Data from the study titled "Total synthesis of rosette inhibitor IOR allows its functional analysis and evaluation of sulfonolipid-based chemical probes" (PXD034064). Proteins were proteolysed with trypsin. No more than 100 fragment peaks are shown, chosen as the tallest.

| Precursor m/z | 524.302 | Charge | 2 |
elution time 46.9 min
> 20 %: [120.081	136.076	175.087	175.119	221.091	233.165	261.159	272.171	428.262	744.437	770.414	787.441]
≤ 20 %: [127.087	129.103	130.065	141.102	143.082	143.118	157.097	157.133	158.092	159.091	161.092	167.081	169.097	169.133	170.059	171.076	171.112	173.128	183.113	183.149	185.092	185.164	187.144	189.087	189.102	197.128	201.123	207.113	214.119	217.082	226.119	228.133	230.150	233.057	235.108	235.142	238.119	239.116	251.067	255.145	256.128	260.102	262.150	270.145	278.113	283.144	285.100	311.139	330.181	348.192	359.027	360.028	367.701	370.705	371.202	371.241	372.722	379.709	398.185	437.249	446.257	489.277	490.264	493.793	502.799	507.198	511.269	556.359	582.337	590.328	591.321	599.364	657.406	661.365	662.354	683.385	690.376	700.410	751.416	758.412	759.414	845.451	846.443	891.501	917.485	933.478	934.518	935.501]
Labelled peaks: immonium F = 120.081, int(GV-CO) = 129.103, int(GV) = 157.097, y1-NH3 = 158.092, int(ST-CO) = 161.092, int(VP-CO) = 169.133, int(ST-H2O) = 171.076, y1 = 175.119, int(ST) = 189.087, int(VP) = 197.128, int(FS-CO) = 207.113, a2 = 233.165, int(FS) = 235.108, y2-NH3 = 255.145, b2 = 261.159, y2 = 272.171, b3-H2O = 330.181, b3 = 348.192, y3 = 371.241, b7-H2O(2+) = 379.709, y4 = 428.262, b8(2+) = 437.249, y5-NH3 = 582.337, y5 = 599.364, y6-NH3 = 683.385, y6 = 700.410, b7-H2O = 758.412, y7-NH3 = 770.414, y7 = 787.441, y8-NH3 = 917.485, y8 = 934.518
Candidate: LFSTK(carb)GVPR 90%
Chemical formula: C47H78N14O13
Bond coverage: 8 of 8
Source protein: Splicing factor 3a (PTSG_00197, F2TVS8)
Protein's organism: Salpingoeca rosetta
Order not shown by the fragments: none